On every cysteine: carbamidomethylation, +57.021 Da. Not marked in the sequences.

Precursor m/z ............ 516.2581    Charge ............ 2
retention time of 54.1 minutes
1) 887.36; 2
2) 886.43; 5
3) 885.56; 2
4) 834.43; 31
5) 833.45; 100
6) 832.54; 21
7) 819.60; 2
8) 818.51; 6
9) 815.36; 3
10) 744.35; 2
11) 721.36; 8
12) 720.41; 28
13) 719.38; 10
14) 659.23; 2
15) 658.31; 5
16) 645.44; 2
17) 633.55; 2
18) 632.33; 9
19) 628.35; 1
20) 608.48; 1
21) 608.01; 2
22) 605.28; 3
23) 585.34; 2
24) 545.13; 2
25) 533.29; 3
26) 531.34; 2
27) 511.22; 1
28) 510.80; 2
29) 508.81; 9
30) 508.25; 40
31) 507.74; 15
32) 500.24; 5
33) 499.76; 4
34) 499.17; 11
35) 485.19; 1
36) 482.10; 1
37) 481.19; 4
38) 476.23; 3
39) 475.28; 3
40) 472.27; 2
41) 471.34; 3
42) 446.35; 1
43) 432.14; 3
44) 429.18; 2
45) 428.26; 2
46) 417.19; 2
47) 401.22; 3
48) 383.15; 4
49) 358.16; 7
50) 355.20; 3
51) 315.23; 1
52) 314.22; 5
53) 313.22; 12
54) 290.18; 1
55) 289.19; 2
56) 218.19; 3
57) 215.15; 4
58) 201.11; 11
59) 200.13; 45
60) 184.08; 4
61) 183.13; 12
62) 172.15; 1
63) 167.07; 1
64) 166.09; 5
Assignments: 218.19: y2 +AK; 289.19: y3 +A; 475.28: y4 +W; 719.38: y6 +DE; 832.54: y7 +L; 200.13: b2 +AQ; 313.22: b3 +L; 428.26: b4 +D; 815.36: y7-17; 183.13: b2-17
Putative peptide: AQLDEWAAK - confident, 99%
Modifications: none | Monoisotopic mass: 1030.5084 Da | Matched intensity: 23% | Backbone bonds with an ion: 6 of 8 | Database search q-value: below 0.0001 | Neutral mass: 1030.502 Da | Order not shown by the fragments: A1-Q2, A8-K9

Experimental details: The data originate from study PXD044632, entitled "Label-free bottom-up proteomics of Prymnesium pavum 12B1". The specimen is from Prymnesium parvum. Sample details: strain: 12B1; material: lyophilized cell pellet; extract: tryptic peptides (urea/SDS lysate). Enzyme used for proteolysis: trypsin. Instrument: Orbitrap Fusion, CID. MS2 resolution: low (0.5 m/z tolerance).